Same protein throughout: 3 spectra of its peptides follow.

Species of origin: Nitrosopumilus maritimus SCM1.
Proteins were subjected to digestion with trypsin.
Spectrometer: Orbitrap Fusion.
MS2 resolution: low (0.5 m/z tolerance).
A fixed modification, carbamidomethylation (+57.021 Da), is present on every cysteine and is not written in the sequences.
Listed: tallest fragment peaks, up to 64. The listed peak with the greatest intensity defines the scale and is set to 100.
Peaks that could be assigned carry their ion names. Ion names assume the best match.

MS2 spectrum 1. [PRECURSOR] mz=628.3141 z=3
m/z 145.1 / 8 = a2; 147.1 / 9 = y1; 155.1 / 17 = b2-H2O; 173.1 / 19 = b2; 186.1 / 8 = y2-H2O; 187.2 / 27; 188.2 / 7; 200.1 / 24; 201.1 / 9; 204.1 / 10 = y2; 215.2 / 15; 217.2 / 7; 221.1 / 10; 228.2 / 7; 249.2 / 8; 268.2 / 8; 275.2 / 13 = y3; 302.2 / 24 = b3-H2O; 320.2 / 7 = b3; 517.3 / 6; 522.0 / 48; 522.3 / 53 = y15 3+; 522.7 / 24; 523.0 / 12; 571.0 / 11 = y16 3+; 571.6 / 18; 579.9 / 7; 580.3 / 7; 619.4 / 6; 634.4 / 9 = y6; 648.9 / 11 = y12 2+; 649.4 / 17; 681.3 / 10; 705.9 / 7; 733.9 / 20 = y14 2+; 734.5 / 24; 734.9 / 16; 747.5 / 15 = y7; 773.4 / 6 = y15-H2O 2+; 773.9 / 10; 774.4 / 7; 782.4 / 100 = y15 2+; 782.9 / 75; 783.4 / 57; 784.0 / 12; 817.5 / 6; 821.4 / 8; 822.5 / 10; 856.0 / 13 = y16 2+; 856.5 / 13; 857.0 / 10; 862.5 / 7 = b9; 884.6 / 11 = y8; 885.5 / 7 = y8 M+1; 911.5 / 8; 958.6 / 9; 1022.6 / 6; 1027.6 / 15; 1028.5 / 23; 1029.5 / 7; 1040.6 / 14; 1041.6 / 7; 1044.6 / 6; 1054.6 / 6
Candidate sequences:
1. ATFPGLTSSHHINNMAGK [high, 99%]

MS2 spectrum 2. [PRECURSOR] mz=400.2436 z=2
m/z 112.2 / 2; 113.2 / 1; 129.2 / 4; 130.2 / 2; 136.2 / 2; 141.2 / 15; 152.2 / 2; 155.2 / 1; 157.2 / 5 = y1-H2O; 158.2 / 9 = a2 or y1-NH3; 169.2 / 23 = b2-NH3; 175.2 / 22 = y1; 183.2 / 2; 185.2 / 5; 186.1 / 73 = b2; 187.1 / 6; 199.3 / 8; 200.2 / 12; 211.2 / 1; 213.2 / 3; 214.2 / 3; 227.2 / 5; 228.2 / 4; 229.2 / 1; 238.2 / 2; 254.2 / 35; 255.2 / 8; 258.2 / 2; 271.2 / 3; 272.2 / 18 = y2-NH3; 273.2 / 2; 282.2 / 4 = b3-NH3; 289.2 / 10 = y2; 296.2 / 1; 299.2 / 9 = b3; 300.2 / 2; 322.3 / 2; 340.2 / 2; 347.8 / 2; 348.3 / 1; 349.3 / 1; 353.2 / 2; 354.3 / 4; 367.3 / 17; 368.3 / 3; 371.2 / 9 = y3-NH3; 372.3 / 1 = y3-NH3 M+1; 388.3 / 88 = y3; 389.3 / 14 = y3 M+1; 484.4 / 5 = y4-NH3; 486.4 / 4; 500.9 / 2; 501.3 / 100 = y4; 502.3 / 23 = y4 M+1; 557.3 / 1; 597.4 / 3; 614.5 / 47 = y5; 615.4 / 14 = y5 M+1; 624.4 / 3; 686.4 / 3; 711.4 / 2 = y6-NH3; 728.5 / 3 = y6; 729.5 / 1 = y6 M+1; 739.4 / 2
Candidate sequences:
1. ANIIVNR [high, 99%]

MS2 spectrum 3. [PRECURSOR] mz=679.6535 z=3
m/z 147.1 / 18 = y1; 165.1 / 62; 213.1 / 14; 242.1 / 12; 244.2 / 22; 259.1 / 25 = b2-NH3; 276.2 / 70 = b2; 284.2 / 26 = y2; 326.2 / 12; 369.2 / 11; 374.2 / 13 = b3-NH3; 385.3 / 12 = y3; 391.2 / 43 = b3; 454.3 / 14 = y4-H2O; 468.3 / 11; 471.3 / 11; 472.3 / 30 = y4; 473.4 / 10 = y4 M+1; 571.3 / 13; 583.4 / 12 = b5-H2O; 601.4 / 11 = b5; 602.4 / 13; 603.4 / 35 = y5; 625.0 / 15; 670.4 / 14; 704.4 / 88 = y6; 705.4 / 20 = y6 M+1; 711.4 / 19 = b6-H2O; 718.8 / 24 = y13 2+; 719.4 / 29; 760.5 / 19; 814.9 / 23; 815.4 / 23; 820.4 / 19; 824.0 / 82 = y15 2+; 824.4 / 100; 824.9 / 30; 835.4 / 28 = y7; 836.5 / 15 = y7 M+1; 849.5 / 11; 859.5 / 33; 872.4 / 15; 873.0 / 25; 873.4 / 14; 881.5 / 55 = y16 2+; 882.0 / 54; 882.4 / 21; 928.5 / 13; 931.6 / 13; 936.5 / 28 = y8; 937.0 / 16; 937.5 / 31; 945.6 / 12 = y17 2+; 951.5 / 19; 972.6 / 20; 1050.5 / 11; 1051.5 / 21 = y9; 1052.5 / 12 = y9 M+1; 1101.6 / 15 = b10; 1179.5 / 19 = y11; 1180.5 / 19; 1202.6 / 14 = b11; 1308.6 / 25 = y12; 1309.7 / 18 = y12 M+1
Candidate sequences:
1. FQDPLKEGADTMTMSTHK [high, 99%]

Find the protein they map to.
Serine hydroxymethyltransferase (glyA, A9A3Y9).

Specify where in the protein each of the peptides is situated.
FQDPLKEGADTMTMSTHK (221-238), ATFPGLTSSHHINNMAGK (261-278), ANIIVNR (347-353).

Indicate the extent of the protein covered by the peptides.
Covered residues: 43/440 (10%).